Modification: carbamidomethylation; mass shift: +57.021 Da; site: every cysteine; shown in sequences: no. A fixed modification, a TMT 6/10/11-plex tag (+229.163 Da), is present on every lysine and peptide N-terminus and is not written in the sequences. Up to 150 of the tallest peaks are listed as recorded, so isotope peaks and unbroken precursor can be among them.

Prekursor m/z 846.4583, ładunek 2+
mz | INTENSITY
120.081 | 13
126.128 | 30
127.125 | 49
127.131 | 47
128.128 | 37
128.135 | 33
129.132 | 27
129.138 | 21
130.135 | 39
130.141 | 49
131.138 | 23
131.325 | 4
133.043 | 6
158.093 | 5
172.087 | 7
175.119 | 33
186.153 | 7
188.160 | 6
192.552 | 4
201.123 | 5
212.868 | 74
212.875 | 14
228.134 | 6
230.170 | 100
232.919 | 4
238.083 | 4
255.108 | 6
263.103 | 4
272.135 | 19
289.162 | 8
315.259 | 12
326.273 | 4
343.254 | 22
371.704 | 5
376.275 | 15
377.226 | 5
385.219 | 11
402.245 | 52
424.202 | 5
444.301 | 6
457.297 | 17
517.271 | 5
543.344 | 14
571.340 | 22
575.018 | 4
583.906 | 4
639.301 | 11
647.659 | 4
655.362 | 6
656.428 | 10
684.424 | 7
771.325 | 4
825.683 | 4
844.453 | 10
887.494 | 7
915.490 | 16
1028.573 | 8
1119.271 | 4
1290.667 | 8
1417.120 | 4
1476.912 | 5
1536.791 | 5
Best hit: LNNLCAIFDINR
Certainty: firm, 99%
Competing matches: nothing close
Calculated mass: 1690.9028 Da; Backbone bonds with an ion: 11 of 11; Order taken from the database: none
Fragment matches: imm(F) 120.081, reporter ion 126.128, reporter ion 127.125, reporter ion 127.131, reporter ion 128.128, reporter ion 128.135, reporter ion 129.132, reporter ion 129.138, reporter ion 130.135, reporter ion 130.141, reporter ion 131.138, imm(C(cam)) 133.043, y1-NH3 158.093, y1 175.119, int(NL) 228.134, tag ion 230.170, int(FD) 263.103, y2-NH3 272.135, y2 289.162, a1 315.259, b1 343.254, y3-NH3 385.219, y3 402.245, b2 457.297, y4 517.271, a3 543.344, b3 571.340, a4 656.428, b4 684.424, b5 844.453, a6 887.494, b6 915.490, b7 1028.573, b9 1290.667

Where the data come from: Protease used: trypsin. Acquisition instrument: Q Exactive HF. Peaks come from MaxQuant's processed lists, in which most multiply charged fragments are given as 1+.